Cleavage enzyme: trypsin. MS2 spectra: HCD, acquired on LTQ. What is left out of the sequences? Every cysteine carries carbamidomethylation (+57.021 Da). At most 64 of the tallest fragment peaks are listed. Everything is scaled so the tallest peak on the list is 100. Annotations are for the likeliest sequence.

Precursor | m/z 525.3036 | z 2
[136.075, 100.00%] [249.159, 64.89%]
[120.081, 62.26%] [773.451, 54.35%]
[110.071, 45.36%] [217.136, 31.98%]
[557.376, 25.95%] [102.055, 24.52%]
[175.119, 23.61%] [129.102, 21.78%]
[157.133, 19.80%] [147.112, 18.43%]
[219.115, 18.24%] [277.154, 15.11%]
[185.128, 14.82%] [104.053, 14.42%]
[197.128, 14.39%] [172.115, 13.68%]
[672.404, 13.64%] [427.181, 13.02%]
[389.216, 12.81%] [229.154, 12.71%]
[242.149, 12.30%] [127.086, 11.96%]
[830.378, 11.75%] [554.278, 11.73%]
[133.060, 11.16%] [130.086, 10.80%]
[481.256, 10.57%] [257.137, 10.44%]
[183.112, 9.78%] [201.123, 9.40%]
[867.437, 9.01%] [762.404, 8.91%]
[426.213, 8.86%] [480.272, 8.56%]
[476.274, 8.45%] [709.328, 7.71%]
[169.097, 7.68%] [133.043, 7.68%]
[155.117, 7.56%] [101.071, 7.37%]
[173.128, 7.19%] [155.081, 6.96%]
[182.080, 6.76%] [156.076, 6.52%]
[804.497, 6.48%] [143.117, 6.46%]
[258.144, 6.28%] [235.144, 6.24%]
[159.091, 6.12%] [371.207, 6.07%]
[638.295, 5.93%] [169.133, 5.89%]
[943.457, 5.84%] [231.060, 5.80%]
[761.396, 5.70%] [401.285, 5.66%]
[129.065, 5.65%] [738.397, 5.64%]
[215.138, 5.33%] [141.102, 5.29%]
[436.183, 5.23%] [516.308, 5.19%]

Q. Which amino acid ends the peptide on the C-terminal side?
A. Arginine, symbol R.

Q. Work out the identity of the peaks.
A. y1+ +R (175.12) | y3+ +LL (401.29) | y5+ +GV (557.38) | y6+ +D (672.40) | y7+ +T (773.45) | b2+ +YL (277.15) | b7+ (762.40) | a2+ (249.16) | immonium Y (136.08)

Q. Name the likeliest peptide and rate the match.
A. YLTDGVLLR [99%]

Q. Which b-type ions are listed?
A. b2 and b7.